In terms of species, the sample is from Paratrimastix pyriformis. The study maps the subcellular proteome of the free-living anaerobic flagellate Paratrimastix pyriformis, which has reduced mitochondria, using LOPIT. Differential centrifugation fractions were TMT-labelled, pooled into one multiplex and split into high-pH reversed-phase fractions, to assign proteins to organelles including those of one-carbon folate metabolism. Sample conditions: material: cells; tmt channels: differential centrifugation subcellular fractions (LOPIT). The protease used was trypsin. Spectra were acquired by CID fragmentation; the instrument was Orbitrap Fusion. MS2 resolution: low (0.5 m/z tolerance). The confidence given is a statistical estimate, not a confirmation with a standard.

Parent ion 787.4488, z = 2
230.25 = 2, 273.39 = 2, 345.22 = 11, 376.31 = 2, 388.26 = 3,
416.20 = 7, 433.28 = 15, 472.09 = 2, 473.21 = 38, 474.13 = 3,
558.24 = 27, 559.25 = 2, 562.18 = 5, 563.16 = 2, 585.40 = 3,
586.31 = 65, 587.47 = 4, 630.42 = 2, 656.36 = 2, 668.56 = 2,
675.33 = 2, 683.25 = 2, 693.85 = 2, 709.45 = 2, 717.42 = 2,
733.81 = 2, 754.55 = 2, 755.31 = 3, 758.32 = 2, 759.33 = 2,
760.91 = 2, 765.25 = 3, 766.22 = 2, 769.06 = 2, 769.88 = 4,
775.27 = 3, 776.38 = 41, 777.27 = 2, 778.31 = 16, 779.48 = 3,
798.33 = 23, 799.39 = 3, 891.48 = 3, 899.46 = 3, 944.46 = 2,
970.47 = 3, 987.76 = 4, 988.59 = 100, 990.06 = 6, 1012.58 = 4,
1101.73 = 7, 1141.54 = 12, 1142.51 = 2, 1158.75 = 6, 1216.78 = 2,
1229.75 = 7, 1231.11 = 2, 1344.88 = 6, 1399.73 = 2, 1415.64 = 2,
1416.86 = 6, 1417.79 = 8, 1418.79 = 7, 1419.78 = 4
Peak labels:
y1 +K(tmt): 376.31
y2 +G: 433.28
y3 +E: 562.18
y4 +L: 675.33
y5 +T: 776.38
y6 +D: 891.48
y7 +P: 988.59
y8 +I: 1101.73
y9 +G: 1158.75
y10 +A: 1229.75
b1 +(tmt)-N(deam): 345.22
b3 +AG: 473.21
b4 +I: 586.31
b5 +P: 683.25
b6 +D: 798.33
b7 +T: 899.46
b8 +L: 1012.58
b9 +E: 1141.54
y5-H2O: 758.32
y7-H2O: 970.47
a2: 388.26
a4: 558.24
prec-H2O²⁺: 778.31
b3 M+1: 474.13
y3 M+1: 563.16
b4 M+1: 587.47
y5 M+1: 777.27
b6 M+1: 799.39
b9 M+1: 1142.51
Putative IDs: {"(tmt)-N(deam)AGIPDTLEGK(tmt)": "almost certain, 99%"}
Mods: a TMT 6/10/11-plex tag on the N-terminus, deamidation on N1 and a TMT 6/10/11-plex tag on K11; Theoretical neutral mass: 1572.8765 Da; Mass error: +4.2 ppm; Bond coverage: 10 of 10; Species: Paratrimastix pyriformis; Neutral mass: 1572.883 Da; Residues whose order the peaks leave open: none